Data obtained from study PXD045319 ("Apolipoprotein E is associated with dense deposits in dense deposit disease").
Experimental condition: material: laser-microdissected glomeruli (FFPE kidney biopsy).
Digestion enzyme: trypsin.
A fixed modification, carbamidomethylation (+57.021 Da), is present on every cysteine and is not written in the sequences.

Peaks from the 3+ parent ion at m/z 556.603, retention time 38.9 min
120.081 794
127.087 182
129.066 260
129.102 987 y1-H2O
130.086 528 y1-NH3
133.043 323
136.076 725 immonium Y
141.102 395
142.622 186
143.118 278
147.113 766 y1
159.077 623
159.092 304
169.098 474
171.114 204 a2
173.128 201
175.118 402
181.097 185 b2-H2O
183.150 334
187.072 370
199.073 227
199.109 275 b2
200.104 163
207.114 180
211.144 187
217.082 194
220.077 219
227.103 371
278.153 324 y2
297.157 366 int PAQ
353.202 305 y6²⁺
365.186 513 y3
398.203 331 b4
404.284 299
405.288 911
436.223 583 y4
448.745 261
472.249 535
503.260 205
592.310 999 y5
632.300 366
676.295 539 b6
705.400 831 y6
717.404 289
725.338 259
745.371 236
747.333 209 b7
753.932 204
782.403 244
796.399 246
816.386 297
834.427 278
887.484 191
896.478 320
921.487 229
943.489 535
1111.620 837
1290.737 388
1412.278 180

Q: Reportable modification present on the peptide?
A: Yes. Present: formylation on K11.

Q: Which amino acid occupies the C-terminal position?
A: K, that is, lysine.

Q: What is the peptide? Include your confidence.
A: TPAQYDASELK(fo)ASMK
Probability: 90%